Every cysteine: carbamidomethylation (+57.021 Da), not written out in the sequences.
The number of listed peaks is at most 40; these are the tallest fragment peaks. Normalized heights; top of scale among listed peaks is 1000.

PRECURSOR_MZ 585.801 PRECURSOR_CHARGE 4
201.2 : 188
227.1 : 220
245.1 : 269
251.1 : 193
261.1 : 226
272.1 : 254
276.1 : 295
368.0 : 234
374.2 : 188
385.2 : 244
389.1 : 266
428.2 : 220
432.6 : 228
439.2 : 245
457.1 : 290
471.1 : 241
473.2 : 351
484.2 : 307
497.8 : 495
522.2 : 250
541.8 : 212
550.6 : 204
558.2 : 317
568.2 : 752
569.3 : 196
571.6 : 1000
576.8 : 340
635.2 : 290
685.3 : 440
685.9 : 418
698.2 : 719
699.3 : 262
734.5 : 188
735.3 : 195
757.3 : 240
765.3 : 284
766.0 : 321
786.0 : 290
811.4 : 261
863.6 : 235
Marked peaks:
  272.1 y2 +PR
  385.2 y3 +L
  522.2 y4 +H
  635.2 y5 +L
  734.5 y6 +V
  863.6 y7 +E
  497.8 y8++ +M
  571.6 y9++ +F
  685.3 y11++ +DL
  765.3 y12++ +C
  698.2 b6
  811.4 b7 +L
  439.2 b4-NH3
  568.2 b5-NH3
  428.2 a4
  569.3 b5-NH3 iso1
  699.3 b6 iso1
Suggested sequence: TPQEEILCDLFMEVLHLPR (high, 99%)
Formula: C104H166N26O31S2 | Calculated mass: 2339.1654 Da | Cleavages seen: 11 of 18 | Protein: Dimodular nonribosomal peptide synthase (dhbF, P45745) | Residues: 2039-2057 | Organism: Bacillus subtilis | Measured neutral mass: 2339.175 Da | Order taken from the database: T1-I6, D9-L10, P18-R19

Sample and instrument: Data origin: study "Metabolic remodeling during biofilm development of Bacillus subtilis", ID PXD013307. organism=Bacillus subtilis subsp. subtilis NCIB 3610 = ATCC 6051 = DSM 10. Sample conditions: strain: NCIB 3610; material: pellicle biofilm cells; time: 28 h. Proteolytic enzyme: trypsin. Fragmentation: HCD. Expect fragment mass errors of up to 0.5 m/z.